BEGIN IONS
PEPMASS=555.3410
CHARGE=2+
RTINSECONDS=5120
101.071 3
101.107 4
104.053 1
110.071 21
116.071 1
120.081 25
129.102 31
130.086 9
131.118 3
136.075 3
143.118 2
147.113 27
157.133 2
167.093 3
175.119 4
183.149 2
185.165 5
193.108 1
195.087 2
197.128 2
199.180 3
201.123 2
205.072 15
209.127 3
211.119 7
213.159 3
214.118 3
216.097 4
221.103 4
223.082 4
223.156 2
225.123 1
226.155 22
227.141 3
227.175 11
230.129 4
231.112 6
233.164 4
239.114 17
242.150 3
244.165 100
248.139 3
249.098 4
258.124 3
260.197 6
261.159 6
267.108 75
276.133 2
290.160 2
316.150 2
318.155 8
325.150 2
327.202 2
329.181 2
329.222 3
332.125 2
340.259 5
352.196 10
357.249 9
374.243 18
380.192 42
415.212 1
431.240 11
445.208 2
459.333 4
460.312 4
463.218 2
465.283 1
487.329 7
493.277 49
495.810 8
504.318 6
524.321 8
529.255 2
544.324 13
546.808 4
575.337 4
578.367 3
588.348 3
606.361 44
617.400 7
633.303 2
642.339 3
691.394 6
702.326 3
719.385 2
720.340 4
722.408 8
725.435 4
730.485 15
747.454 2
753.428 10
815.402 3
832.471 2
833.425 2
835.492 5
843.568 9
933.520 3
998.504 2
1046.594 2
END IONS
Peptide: [Formyl]-THILLFLPK (90%)
Modified residues: formylation on the N-terminus; Precursor mass error: +2.7 ppm; From protein: Protein disulfide-isomerase (P4HB, P07237); Location: 255-263
Ion assignments: K immonium 101.11, H immonium 110.07, F immonium 120.08, y1-H2O 129.10, y1-NH3 130.09, y1 147.11, int. IL-CO 199.18, y2-H2O 226.16, y2-NH3 227.14, int. IL 227.18, int. LF-CO 233.16, a2 239.11, y2 244.17, b2-H2O 249.10, int. LF 261.16, b2 267.11, int. ILL 340.26, a3 352.20, y3 357.25, int. LLF 374.24, b3 380.19, a4 465.28, int. ILLF 487.33, b4 493.28, y4 504.32, a5 578.37, b5-H2O 588.35, b5 606.36, y5 617.40, a6 725.44, y6 730.49, b6 753.43, y7 843.57

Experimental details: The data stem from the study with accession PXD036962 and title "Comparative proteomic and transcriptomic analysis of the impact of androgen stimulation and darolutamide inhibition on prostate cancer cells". The biological material was derived from Homo sapiens. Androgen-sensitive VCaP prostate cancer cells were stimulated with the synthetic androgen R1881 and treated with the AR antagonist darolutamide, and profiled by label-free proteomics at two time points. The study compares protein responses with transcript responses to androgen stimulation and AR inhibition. Enzyme: trypsin. Fragmentation: HCD; instrument: Q Exactive Plus.